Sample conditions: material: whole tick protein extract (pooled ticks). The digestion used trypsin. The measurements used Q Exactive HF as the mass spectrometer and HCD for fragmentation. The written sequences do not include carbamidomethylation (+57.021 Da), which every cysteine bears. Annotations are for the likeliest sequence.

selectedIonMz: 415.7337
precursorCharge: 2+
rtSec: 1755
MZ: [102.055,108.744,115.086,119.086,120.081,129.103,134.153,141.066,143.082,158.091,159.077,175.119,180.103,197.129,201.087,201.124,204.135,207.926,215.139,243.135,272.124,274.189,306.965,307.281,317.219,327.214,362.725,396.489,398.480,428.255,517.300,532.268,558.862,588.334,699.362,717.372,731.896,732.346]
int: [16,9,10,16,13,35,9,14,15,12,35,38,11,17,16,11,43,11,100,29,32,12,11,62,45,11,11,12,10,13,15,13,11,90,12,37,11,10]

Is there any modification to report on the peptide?
No reportable modification.

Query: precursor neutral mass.
The neutral mass is 829.453 Da, from (m/z − 1.00728) × 2.

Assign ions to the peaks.
204.135 y2, 317.219 y3, 517.300 y5, 588.334 y6, 717.372 y7, 243.135 b2, 129.103 y1-H2O, 428.255 y4-H2O, 699.362 y7-H2O, 215.139 a2, 115.086 int. AA-CO, 143.082 int. AA, 201.087 int. EA, 272.124 int. EAA, 102.055 Imm-E

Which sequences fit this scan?
LEAAELGK (confidence 98%)

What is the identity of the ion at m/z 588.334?
The signal at m/z 588.334 is annotated y6: the last 6 residues (AAELGK), charge 1+.